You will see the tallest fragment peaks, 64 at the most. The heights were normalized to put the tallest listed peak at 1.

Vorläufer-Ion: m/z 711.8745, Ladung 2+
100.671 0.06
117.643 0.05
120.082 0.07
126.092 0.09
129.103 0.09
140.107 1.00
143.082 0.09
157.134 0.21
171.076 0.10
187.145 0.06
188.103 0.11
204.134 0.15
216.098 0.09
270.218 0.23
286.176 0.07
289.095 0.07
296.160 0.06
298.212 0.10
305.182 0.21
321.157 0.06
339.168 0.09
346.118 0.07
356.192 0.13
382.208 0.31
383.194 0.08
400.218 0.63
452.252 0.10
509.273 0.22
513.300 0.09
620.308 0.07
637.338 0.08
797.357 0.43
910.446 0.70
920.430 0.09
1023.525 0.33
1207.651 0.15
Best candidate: NTK[+56.0262]IIC[+57.0215]QGFTGK
ID confidence: good, 90%
Competing matches: -
Molecular formula: C62H103N17O19S; Theoretical neutral mass: 1421.7337 Da; Error: +0.5 ppm; Intensity explained: 68%; Bond coverage: 9 of 11; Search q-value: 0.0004; Protein match: Succinate--CoA ligase [ADP/GDP-forming] subunit alpha, mitochondrial (Suclg1, Q9WUM5); Protein positions: 55-66; Protein's organism: Mus musculus; Precursor neutral mass: 1421.734 Da
Interpreted peaks:
* 120.082 = immonium F
* 129.103 = y(1)-H2O
* 188.103 = a(2)
* 204.134 = y(2)
* 216.098 = b(2)
* 270.218 = int. K[+56.0262]I-CO
* 286.176 = int. TK[+56.0262]
* 289.095 = int. C[+57.0215]Q
* 298.212 = int. K[+56.0262]I
* 305.182 = y(3)
* 346.118 = int. C[+57.0215]QG
* 382.208 = b(3)-H2O
* 383.194 = b(3)-NH3
* 400.218 = b(3)
* 452.252 = y(4)
* 509.273 = y(5)
* 513.300 = b(4)
* 620.308 = y(6)-NH3
* 637.338 = y(6)
* 797.357 = y(7)
* 910.446 = y(8)
* 1023.525 = y(9)
* 1207.651 = y(10)

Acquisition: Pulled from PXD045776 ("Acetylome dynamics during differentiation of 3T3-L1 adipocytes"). In terms of species, the sample is from Mus musculus. Sample details: strain: 3T3-L1; material: differentiating adipocyte cells; extract: acetyl-lysine peptide immunoaffinity enrichment. Proteolysis was carried out with trypsin. The mass spectrometer used for acquisition was Q Exactive HF.